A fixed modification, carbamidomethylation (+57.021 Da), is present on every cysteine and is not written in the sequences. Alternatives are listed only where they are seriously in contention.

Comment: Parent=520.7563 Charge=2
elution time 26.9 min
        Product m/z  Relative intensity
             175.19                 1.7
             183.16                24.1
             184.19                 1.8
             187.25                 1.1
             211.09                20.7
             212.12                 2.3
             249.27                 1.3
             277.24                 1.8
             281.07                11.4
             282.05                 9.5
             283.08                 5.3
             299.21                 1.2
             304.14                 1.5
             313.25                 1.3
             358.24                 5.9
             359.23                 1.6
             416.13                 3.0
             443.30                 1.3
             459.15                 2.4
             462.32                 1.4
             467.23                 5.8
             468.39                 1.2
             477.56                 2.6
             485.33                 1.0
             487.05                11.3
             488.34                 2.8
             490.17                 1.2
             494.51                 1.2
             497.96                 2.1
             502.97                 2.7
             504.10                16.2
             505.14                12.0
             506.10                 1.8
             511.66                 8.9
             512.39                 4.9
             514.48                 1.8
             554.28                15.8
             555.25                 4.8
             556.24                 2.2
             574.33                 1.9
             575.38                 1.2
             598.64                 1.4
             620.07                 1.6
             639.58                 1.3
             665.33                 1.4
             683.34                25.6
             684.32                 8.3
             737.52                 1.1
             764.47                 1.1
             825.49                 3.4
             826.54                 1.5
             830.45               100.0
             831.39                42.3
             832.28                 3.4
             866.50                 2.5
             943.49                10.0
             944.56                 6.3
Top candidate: PLFESYER, 0.99
Modifications: none | Chemical formula: C48H69N11O15 | Theoretical neutral mass: 1039.4975 Da | Explained intensity: 68% | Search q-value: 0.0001 | Protein: GGGtGRT protein (B2M23_11425, A0AAC9W3C5)
Interpreted peaks: y3 at 467.23, y4 at 554.28, y5 at 683.34, y6 at 830.45, y7 at 943.49, b2 at 211.09, b3 at 358.24, b7 at 866.50, a2 at 183.16, prec-H2O(2+) at 511.66, b3 M+1 at 359.23, y3 M+1 at 468.39, y4 M+1 at 555.25, y5 M+1 at 684.32, y6 M+1 at 831.39, y7 M+1 at 944.56

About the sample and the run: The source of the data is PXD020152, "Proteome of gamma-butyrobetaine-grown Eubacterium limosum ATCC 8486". Biological source: Eubacterium limosum. Conditions of this sample: strain: ATCC 8486; genome: CP019962.1; material: cells; treatment: gamma-butyrobetaine as growth substrate; dose: 50 mM; medium: defined anaerobic low salt medium. For digestion, trypsin was used. Instrument of acquisition: Orbitrap Fusion. Expect fragment mass errors of up to 0.5 m/z.